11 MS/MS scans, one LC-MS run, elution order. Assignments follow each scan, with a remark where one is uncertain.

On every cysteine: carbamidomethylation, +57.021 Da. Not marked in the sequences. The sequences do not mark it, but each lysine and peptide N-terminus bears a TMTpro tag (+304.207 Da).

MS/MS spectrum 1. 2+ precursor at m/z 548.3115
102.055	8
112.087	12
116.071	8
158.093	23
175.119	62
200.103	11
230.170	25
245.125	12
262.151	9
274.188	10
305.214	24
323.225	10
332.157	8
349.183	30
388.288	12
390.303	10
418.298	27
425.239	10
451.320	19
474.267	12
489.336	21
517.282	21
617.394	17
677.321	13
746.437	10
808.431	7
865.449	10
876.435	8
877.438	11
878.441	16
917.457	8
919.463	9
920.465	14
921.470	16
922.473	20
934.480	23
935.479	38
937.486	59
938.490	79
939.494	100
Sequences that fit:
  LAQESSR selected as M+1 [confident]
Matched peaks:
102.055	8	immonium E
112.087	12	immonium R-NH3
116.071	8	?
158.093	23	y1-NH3
175.119	62	y1
200.103	11	?
230.170	25	?
245.125	12	y2-NH3
262.151	9	y2
274.188	10	?
305.214	24	cleaved tag
323.225	10	?
332.157	8	y3-NH3
349.183	30	y3
388.288	12	?
390.303	10	a1
418.298	27	b1
425.239	10	?
451.320	19	?
474.267	12	?
489.336	21	b2
517.282	21	?
617.394	17	b3
677.321	13	y6
746.437	10	b4
808.431	7	?
865.449	10	?
876.435	8	?
877.438	11	?
878.441	16	?
917.457	8	?
919.463	9	?
920.465	14	?
921.470	16	?
922.473	20	?
934.480	23	?
935.479	38	?
937.486	59	?
938.490	79	?
939.494	100	?

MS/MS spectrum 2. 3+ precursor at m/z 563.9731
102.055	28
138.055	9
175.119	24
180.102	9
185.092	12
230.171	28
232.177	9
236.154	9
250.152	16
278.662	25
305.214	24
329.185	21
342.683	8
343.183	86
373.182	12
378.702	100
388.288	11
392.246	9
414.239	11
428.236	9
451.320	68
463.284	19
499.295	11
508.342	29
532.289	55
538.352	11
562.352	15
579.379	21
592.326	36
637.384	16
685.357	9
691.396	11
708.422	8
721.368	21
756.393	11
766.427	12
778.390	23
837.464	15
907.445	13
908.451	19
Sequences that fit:
  SAEEGTTEQK selected as M+2 [confident]
Matched peaks:
102.055	28	immonium E
138.055	9	?
175.119	24	?
180.102	9	?
185.092	12	?
230.171	28	?
232.177	9	?
236.154	9	?
250.152	16	?
278.662	25	?
305.214	24	cleaved tag
329.185	21	?
342.683	8	?
343.183	86	?
373.182	12	?
378.702	100	?
388.288	11	?
392.246	9	b1
414.239	11	?
428.236	9	?
451.320	68	y1
463.284	19	b2
499.295	11	?
508.342	29	?
532.289	55	?
538.352	11	?
562.352	15	y2-NH3
579.379	21	y2
592.326	36	b3
637.384	16	?
685.357	9	?
691.396	11	y3-NH3
708.422	8	y3
721.368	21	b4
756.393	11	?
766.427	12	?
778.390	23	b5
837.464	15	?
907.445	13	?
908.451	19	?

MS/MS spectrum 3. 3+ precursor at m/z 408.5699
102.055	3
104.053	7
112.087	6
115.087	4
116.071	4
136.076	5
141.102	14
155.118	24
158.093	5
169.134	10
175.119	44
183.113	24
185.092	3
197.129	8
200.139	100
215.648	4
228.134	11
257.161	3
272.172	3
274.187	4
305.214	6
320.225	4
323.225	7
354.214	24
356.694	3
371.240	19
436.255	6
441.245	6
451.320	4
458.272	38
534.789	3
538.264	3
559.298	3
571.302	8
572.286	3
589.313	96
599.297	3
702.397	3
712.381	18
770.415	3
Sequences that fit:
  MVEEVRR selected as M+1 [unlikely]
Matched peaks:
102.055	3	immonium E
104.053	7	immonium M
112.087	6	immonium R-NH3
115.087	4	?
116.071	4	?
136.076	5	?
141.102	14	?
155.118	24	?
158.093	5	y1-NH3
169.134	10	?
175.119	44	y1
183.113	24	?
185.092	3	?
197.129	8	?
200.139	100	?
215.648	4	y3(2+)
228.134	11	?
257.161	3	?
272.172	3	?
274.187	4	?
305.214	6	cleaved tag
320.225	4	?
323.225	7	?
354.214	24	?
356.694	3	?
371.240	19	?
436.255	6	b1
441.245	6	?
451.320	4	?
458.272	38	?
534.789	3	?
538.264	3	?
559.298	3	?
571.302	8	?
572.286	3	?
589.313	96	?
599.297	3	?
702.397	3	?
712.381	18	?
770.415	3	y6-NH3

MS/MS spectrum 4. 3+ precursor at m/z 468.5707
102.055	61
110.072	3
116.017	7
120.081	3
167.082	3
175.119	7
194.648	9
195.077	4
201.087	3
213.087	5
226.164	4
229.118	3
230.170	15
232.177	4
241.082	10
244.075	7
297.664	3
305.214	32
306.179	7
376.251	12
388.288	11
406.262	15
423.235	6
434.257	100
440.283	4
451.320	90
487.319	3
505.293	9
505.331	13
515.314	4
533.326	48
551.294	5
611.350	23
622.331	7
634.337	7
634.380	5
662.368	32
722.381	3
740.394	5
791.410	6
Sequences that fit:
  AEEM[+15.9949]AQTFR selected as M+1 [probable]
Matched peaks:
102.055	61	immonium E
110.072	3	?
116.017	7	?
120.081	3	immonium F
167.082	3	?
175.119	7	y1
194.648	9	?
195.077	4	?
201.087	3	?
213.087	5	?
226.164	4	?
229.118	3	?
230.170	15	?
232.177	4	?
241.082	10	?
244.075	7	?
297.664	3	?
305.214	32	cleaved tag
306.179	7	?
376.251	12	b1
388.288	11	?
406.262	15	?
423.235	6	y3
434.257	100	?
440.283	4	?
451.320	90	?
487.319	3	?
505.293	9	b2
505.331	13	?
515.314	4	?
533.326	48	?
551.294	5	y4
611.350	23	?
622.331	7	y5
634.337	7	b3
634.380	5	?
662.368	32	?
722.381	3	?
740.394	5	?
791.410	6	?

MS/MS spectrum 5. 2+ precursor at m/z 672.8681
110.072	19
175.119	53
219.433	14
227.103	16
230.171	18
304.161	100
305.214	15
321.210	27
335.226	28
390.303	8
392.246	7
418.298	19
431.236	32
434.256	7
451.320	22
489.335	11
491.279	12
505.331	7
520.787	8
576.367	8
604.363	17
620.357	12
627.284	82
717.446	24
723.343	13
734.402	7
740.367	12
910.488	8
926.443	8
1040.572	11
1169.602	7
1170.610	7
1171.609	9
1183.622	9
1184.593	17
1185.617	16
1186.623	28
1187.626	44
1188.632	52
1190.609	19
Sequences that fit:
  LALDHADER selected as M+1 [probable]
  LADLHADER selected as M+1 [unlikely]
The peaks leave doubt about the order of one residue pair.
Matched peaks (first sequence):
110.072	19	immonium H
175.119	53	y1
219.433	14	?
227.103	16	?
230.171	18	?
304.161	100	y2
305.214	15	cleaved tag
321.210	27	?
335.226	28	?
390.303	8	a1
392.246	7	?
418.298	19	b1
431.236	32	?
434.256	7	?
451.320	22	?
489.335	11	b2
491.279	12	?
505.331	7	?
520.787	8	b7(2+)
576.367	8	?
604.363	17	?
620.357	12	?
627.284	82	y5
717.446	24	b4
723.343	13	?
734.402	7	?
740.367	12	?
910.488	8	?
926.443	8	?
1040.572	11	b7
1169.602	7	b8
1170.610	7	b8 13C
1171.609	9	b8 13C2
1183.622	9	?
1184.593	17	?
1185.617	16	?
1186.623	28	?
1187.626	44	?
1188.632	52	?
1190.609	19	?

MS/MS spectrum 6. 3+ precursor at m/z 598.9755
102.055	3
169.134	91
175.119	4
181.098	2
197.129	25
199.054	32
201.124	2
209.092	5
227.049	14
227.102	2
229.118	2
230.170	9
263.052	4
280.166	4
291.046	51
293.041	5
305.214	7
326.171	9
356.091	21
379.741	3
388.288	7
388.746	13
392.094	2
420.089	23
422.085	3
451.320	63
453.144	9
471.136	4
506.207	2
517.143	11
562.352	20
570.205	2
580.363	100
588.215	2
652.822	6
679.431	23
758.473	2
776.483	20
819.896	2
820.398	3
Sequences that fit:
  AN[+0.9840]GLRDEGASCLAR [possible]
Matched peaks:
102.055	3	immonium E
169.134	91	?
175.119	4	y1
181.098	2	?
197.129	25	?
199.054	32	?
201.124	2	?
209.092	5	?
227.049	14	?
227.102	2	?
229.118	2	?
230.170	9	?
263.052	4	?
280.166	4	?
291.046	51	?
293.041	5	?
305.214	7	cleaved tag
326.171	9	?
356.091	21	?
379.741	3	?
388.288	7	?
388.746	13	?
392.094	2	?
420.089	23	?
422.085	3	?
451.320	63	?
453.144	9	?
471.136	4	?
506.207	2	?
517.143	11	?
562.352	20	?
570.205	2	?
580.363	100	?
588.215	2	?
652.822	6	y12(2+)
679.431	23	?
758.473	2	?
776.483	20	?
819.896	2	?
820.398	3	?

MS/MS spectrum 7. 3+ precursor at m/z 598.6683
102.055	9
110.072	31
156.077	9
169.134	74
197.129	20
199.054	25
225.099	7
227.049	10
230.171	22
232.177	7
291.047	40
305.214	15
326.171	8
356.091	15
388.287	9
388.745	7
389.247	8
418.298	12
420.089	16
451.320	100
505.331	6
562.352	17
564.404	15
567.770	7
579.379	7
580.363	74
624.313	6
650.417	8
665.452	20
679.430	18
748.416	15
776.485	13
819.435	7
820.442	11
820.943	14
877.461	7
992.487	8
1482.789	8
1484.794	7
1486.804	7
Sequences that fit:
  LSQDEN[+0.9840]HTIK [probable]
Matched peaks:
102.055	9	immonium E
110.072	31	immonium H
156.077	9	?
169.134	74	?
197.129	20	?
199.054	25	?
225.099	7	?
227.049	10	?
230.171	22	?
232.177	7	?
291.047	40	?
305.214	15	cleaved tag
326.171	8	?
356.091	15	?
388.287	9	?
388.745	7	?
389.247	8	?
418.298	12	b1
420.089	16	?
451.320	100	y1
505.331	6	b2
562.352	17	?
564.404	15	y2
567.770	7	?
579.379	7	?
580.363	74	?
624.313	6	?
650.417	8	?
665.452	20	y3
679.430	18	?
748.416	15	b4
776.485	13	?
819.435	7	?
820.442	11	?
820.943	14	?
877.461	7	b5
992.487	8	b6
1482.789	8	?
1484.794	7	?
1486.804	7	?

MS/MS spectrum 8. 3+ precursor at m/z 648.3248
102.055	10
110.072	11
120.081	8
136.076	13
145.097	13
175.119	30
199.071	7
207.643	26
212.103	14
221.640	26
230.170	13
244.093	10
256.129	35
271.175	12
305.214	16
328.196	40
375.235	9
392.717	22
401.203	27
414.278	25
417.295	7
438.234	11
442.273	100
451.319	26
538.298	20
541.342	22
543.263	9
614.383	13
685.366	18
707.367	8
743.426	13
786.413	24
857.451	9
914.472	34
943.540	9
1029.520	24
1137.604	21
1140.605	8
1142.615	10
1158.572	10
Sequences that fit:
  HVNEEDGATFYVTR selected as M+1 [confident]
Matched peaks:
102.055	10	immonium E
110.072	11	immonium H
120.081	8	immonium F
136.076	13	immonium Y
145.097	13	?
175.119	30	y1
199.071	7	?
207.643	26	?
212.103	14	?
221.640	26	b1(2+)
230.170	13	?
244.093	10	int(NE)
256.129	35	?
271.175	12	b2(2+)
305.214	16	cleaved tag
328.196	40	b3(2+)
375.235	9	y3
392.717	22	b4(2+)
401.203	27	?
414.278	25	a1
417.295	7	?
438.234	11	?
442.273	100	b1
451.319	26	?
538.298	20	y4
541.342	22	b2
543.263	9	b7(2+)
614.383	13	?
685.366	18	y5
707.367	8	?
743.426	13	?
786.413	24	y6
857.451	9	y7
914.472	34	y8
943.540	9	?
1029.520	24	?
1137.604	21	?
1140.605	8	?
1142.615	10	?
1158.572	10	?

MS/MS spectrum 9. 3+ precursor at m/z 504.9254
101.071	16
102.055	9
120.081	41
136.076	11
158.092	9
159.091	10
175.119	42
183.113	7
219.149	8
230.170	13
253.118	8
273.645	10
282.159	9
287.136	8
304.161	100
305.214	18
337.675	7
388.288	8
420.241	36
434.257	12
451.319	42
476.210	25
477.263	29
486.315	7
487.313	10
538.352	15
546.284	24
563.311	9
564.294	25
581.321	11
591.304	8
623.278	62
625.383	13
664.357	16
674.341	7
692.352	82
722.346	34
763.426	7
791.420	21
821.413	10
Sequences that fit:
  N[+0.9840]GSQVVFGDER [confident]
Matched peaks:
101.071	16	immonium Q
102.055	9	immonium E
120.081	41	immonium F
136.076	11	?
158.092	9	y1-NH3
159.091	10	?
175.119	42	y1
183.113	7	?
219.149	8	?
230.170	13	?
253.118	8	?
273.645	10	?
282.159	9	?
287.136	8	y2-NH3
304.161	100	y2
305.214	18	cleaved tag
337.675	7	?
388.288	8	?
420.241	36	b1
434.257	12	?
451.319	42	?
476.210	25	y4
477.263	29	b2
486.315	7	?
487.313	10	?
538.352	15	?
546.284	24	b3-H2O
563.311	9	?
564.294	25	b3
581.321	11	?
591.304	8	?
623.278	62	y5
625.383	13	?
664.357	16	a4
674.341	7	b4-H2O
692.352	82	b4
722.346	34	y6
763.426	7	a5
791.420	21	b5
821.413	10	y7

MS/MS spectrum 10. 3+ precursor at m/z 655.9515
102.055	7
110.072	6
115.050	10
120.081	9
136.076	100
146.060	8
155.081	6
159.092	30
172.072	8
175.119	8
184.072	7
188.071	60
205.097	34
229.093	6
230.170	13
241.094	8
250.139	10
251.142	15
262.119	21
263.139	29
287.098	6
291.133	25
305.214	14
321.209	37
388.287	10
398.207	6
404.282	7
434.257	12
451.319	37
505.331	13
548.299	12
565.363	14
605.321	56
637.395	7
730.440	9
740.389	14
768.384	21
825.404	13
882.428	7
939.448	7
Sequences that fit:
  EGGGYGGGDGGSYGGGGGGW selected as M+1 [probable]
Matched peaks:
102.055	7	immonium E
110.072	6	?
115.050	10	int(GG)
120.081	9	?
136.076	100	immonium Y
146.060	8	?
155.081	6	?
159.092	30	immonium W
172.072	8	int(GGG)
175.119	8	?
184.072	7	?
188.071	60	?
205.097	34	y1
229.093	6	int(GGGG)
230.170	13	?
241.094	8	?
250.139	10	?
251.142	15	?
262.119	21	y2
263.139	29	?
287.098	6	int(GGGD)
291.133	25	?
305.214	14	cleaved tag
321.209	37	?
388.287	10	?
398.207	6	?
404.282	7	?
434.257	12	b1
451.319	37	?
505.331	13	?
548.299	12	b3
565.363	14	?
605.321	56	b4
637.395	7	?
730.440	9	?
740.389	14	a5
768.384	21	b5
825.404	13	b6
882.428	7	b7
939.448	7	b8

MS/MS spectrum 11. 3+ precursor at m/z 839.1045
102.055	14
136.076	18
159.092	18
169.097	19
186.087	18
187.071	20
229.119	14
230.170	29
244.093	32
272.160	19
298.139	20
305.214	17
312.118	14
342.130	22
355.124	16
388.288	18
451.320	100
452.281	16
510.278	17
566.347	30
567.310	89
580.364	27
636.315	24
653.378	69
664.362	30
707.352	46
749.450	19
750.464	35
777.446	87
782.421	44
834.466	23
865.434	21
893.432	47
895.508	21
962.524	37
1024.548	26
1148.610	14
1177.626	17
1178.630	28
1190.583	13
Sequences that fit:
  FDPIGQGEGGEVELESDK selected as M+1 [confident]
Matched peaks:
102.055	14	immonium E
136.076	18	?
159.092	18	?
169.097	19	?
186.087	18	int(GQ)
187.071	20	int(GE)
229.119	14	int(EV)
230.170	29	?
244.093	32	int(GEG)
272.160	19	?
298.139	20	?
305.214	17	cleaved tag
312.118	14	?
342.130	22	?
355.124	16	?
388.288	18	?
451.320	100	y1
452.281	16	b1
510.278	17	?
566.347	30	y2
567.310	89	b2
580.364	27	?
636.315	24	?
653.378	69	y3
664.362	30	b3
707.352	46	?
749.450	19	a4
750.464	35	?
777.446	87	b4
782.421	44	y4
834.466	23	b5
865.434	21	?
893.432	47	?
895.508	21	y5
962.524	37	b6
1024.548	26	y6
1148.610	14	?
1177.626	17	?
1178.630	28	?
1190.583	13	?

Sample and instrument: The origin of the sample is Arabidopsis thaliana. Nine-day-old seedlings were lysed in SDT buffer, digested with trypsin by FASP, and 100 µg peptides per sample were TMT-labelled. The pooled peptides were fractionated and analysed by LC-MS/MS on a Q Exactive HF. Recorded for this sample: material: seedlings; medium: MS solid medium. The peptides come from proteins digested with trypsin. Fragmentation was carried out by HCD, with Q Exactive HF as the instrument.